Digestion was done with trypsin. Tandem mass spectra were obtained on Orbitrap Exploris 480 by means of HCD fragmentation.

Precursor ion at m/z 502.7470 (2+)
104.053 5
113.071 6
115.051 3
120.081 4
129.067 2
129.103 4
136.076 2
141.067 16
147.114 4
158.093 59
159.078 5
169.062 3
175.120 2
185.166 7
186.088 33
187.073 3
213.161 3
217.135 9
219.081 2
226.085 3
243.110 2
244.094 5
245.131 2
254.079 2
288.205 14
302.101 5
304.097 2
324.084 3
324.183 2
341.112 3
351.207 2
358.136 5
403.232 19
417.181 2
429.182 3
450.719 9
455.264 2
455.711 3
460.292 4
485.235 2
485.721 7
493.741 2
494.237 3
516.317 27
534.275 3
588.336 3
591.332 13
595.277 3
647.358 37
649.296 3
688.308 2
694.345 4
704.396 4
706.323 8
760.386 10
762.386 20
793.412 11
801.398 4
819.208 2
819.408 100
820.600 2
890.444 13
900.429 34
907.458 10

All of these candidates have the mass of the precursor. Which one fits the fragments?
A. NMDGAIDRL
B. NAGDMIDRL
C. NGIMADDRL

(B)
b and y ions with a match: 4 for A, 11 for B and 3 for C.

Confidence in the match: confident
Interpreted peaks: 819.408 is y7, 158.093 is a2, 647.358 is y5, 186.088 is b2, 516.317 is y4, 762.386 is y6, 403.232 is y3, 288.205 is y2, 890.444 is y8, 358.136 is b4, 244.094 is internal-AGD, 104.053 is immonium M, 801.398 is y7-18, 341.112 is b4-17, 169.062 is b2-17, 226.085 is b3-17, 494.237 is p-17^2, 417.181 is internal-GDMI, 245.131 is internal-MI, 129.067 is internal-AG, 324.183 is y5^2, 493.741 is p-18^2, 304.097 is internal-GDM, 243.110 is b3